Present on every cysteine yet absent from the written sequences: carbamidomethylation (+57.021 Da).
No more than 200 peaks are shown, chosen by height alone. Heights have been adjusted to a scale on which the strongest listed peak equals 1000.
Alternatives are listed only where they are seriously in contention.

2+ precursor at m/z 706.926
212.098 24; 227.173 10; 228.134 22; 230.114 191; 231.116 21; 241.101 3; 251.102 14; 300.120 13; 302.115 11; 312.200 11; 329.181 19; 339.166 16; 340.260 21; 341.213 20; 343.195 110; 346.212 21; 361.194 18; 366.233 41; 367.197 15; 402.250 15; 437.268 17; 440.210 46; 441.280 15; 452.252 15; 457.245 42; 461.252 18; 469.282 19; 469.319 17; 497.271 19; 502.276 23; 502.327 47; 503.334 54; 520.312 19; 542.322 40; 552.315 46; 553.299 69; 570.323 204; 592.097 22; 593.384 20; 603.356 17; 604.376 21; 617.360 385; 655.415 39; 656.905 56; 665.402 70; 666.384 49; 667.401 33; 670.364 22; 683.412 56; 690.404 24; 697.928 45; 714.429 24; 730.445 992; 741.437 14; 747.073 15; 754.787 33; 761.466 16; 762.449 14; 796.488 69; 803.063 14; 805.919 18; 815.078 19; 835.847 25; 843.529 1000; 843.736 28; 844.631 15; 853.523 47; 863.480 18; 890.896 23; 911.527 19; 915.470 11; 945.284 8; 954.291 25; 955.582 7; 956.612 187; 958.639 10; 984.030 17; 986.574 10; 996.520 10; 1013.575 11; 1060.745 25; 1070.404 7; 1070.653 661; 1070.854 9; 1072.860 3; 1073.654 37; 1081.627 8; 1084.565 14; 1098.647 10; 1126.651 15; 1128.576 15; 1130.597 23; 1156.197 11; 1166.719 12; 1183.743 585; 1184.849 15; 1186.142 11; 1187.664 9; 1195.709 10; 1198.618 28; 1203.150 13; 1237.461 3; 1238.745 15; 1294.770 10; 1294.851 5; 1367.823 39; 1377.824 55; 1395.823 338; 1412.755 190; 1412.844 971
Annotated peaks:
843.53: y6+
730.45: y5+
1412.84: parent+
1070.65: y8+
1183.74: y9+
617.36: y4+
570.32: b5+
230.11: b2+
956.61: y7+
343.20: b3+
665.40: b6-H2O+
796.49: b7+
553.30: b5-NH3+
683.41: b6+
666.38: b6-NH3+
502.33: y3+
440.21: b4-NH3+
552.32: b5-H2O+
697.93: parent-H2O++
457.25: b4+
655.42: a6+
228.13: internal LN
231.12: b2+ 13C
340.26: internal LLL
911.53: b8+
1238.75: b10+
1166.72: y9-NH3+
227.17: internal LL
1294.77: y10-NH3+
Putative peptide: TQLNLLLDK[hydroxyisobutyryl]LR
Reliability: very likely
Could also be: none in contention
Backbone bonds with an ion: 8 of 10 | Protein: Unconventional myosin-VI (Myo6, Q64331) | Residues: 649-659 | Order not shown by the fragments: T1-Q2, K9-L10

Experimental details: The sample material stems from Mus musculus. The sample: material: kidney. Proteolysis was carried out with trypsin. Measurements were performed with timsTOF Pro as the instrument. Note that fragments of known charge are reported as if singly charged.